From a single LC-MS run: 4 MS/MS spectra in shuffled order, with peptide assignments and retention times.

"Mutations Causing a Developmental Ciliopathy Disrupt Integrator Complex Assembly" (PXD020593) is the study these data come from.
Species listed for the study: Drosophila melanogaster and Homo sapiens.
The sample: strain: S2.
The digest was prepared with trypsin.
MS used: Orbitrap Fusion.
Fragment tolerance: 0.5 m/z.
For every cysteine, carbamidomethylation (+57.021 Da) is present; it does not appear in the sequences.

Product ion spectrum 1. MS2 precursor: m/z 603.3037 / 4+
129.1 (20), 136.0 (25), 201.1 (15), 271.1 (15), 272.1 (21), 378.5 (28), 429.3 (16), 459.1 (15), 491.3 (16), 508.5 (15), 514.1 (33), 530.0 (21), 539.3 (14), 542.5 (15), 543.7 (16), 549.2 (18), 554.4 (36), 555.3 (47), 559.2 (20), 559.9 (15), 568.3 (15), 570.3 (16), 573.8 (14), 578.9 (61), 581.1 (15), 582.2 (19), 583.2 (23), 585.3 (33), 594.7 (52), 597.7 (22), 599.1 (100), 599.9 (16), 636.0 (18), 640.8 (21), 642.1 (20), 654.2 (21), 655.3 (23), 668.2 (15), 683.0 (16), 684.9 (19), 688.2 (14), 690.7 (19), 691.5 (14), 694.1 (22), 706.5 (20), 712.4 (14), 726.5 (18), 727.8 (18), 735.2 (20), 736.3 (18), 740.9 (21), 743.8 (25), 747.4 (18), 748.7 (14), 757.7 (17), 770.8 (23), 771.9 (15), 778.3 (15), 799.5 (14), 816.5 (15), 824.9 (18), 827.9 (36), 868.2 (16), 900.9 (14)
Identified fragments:
y2: 272.1
y4: 514.1
y5: 642.1
y10^2+: 578.9
b5: 539.3
b13^2+: 735.2
b14^2+: 770.8
b15^2+: 827.9
imm. Y: 136.0
Top hit: GPMRPNQGYRPQSANNQNKPR
Estimated probability: 0.99
Recorded at 9.3 min

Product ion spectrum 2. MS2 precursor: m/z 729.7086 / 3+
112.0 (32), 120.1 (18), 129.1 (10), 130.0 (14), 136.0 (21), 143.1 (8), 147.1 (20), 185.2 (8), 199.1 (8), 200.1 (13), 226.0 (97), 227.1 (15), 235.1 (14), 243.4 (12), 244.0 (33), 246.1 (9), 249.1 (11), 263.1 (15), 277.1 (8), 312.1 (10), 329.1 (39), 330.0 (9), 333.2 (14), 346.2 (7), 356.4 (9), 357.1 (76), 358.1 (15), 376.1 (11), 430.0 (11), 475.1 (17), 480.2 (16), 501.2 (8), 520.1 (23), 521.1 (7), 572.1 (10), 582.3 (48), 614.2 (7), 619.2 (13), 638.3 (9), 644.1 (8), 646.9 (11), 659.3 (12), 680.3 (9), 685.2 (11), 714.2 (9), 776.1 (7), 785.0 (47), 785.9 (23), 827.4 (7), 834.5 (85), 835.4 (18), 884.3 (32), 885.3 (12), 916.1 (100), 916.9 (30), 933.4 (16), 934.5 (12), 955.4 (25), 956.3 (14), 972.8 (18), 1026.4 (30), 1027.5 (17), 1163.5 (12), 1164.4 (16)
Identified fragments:
y1: 147.1
y2: 246.1
y3: 333.2
y4: 480.2
y6: 680.3
y7: 827.4
y8: 884.3
y9: 955.4
y10: 1026.4
y11: 1163.5
y11^2+: 582.3
y12^2+: 646.9
y14^2+: 785.0
y15^2+: 834.5
y16^2+: 916.1
y17^2+: 972.8
b1: 130.0
b2: 244.0
b3: 357.1
b4: 520.1
b5: 619.2
b2-H2O: 226.0
a3: 329.1
imm. F: 120.1
imm. Y: 136.0
b3 iso1: 358.1
b4 iso1: 521.1
y8 iso1: 885.3
y9 iso1: 956.3
y10 iso1: 1027.5
Top hit: (ac)-SNLYVLYEHAAGFSLFSVK
Estimated probability: 0.99
Recorded at 38.7 min

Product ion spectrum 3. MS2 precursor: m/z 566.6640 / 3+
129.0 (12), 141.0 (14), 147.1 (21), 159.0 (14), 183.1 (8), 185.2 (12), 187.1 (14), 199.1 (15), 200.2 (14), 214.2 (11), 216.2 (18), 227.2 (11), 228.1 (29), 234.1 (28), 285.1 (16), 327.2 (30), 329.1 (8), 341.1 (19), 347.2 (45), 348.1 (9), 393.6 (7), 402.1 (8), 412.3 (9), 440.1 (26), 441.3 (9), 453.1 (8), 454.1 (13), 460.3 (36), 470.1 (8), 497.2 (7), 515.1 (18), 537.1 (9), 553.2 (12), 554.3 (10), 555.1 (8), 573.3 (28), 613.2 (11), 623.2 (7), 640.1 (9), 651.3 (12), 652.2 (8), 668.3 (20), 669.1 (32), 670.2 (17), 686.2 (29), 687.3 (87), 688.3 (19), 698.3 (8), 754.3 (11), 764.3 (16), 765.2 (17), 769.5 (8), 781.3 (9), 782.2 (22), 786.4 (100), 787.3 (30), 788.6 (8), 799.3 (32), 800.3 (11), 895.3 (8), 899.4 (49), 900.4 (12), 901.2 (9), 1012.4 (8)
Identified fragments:
y1: 147.1
y2: 234.1
y3: 347.2
y4: 460.3
y5: 573.3
y6: 687.3
y7: 786.4
y7^2+: 393.6
y8: 899.4
y9: 1012.4
b2: 187.1
b4: 402.1
b5: 515.1
b7: 686.2
b8: 799.3
y1-H2O: 129.0
y3-H2O: 329.1
b7-NH3: 669.1
b8-H2O: 781.3
b9-NH3: 895.3
a2: 159.0
b7-NH3 iso1: 670.2
y6 iso1: 688.3
y7 iso1: 787.3
b8 iso1: 800.3
y8 iso1: 900.4
Top hit: ADTNLGNILVNLILSK
Estimated probability: 0.99
Recorded at 40.3 min

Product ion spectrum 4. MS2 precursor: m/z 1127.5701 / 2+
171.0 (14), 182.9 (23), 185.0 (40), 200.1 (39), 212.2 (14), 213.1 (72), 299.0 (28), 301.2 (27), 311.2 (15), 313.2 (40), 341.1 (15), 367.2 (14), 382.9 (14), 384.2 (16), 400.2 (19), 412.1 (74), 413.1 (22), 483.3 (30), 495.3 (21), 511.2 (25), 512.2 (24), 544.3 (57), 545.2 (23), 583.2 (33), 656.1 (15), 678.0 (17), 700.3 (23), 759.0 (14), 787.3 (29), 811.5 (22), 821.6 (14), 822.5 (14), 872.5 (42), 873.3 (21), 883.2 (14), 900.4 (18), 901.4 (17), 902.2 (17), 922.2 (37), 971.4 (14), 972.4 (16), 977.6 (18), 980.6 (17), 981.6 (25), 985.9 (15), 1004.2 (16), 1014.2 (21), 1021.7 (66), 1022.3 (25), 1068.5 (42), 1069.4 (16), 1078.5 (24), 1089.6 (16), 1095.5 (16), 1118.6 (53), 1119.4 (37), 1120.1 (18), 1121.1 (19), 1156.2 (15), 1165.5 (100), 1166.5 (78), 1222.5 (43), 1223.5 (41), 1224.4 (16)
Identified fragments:
y5: 544.3
y6: 700.3
y7: 787.3
y8: 900.4
y9: 971.4
y10: 1068.5
y11: 1165.5
y11^2+: 583.2
y12: 1222.5
y16^2+: 872.5
y17^2+: 922.2
y18^2+: 985.9
y19^2+: 1021.7
b2: 213.1
b4: 412.1
b5: 511.2
b8: 901.4
a2: 185.0
a4: 384.2
a5: 483.3
precursor-H2O^2+: 1118.6
b4 iso1: 413.1
y5 iso1: 545.2
y10 iso1: 1069.4
y11 iso1: 1166.5
y12 iso1: 1223.5
Top hit: VLAQVTCEMGPPALSRPNEGK
Estimated probability: 0.99
Recorded at 21.0 min